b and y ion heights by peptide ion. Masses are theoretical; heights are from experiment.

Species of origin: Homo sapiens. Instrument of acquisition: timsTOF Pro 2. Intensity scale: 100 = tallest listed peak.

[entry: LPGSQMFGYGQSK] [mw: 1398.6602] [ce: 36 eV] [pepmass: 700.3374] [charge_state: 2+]
mz,INTENSITY,Ion
355.198,40,b4
362.203,100,y3
419.225,95,y4
582.288,77,y5
614.297,29,b6
639.310,79,y6
761.365,60,b7
786.378,39,y7
818.387,52,b8
917.419,45,y8
981.450,12,b9
1045.477,11,y9
1189.531,50,y11

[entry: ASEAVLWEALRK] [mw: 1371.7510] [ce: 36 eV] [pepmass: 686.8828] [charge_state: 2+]
mz,INTENSITY,Ion
288.119,41,b3
359.156,11,b4
458.225,71,b5
487.335,28,y4
616.378,100,y5
757.388,5,b7
802.457,26,y6
915.541,38,y7
1014.609,48,y8
1070.552,23,b10
1085.647,36,y9

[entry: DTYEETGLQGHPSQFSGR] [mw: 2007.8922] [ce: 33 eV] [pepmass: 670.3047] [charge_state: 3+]
mz,INTENSITY,Ion
486.736,100,y9^2
550.765,69,y10^2
635.818,59,y12^2
681.331,36,y6
686.342,45,y13^2
778.384,25,y7
815.384,66,y15^2
896.916,41,y16^2
915.443,28,y8
972.465,39,y9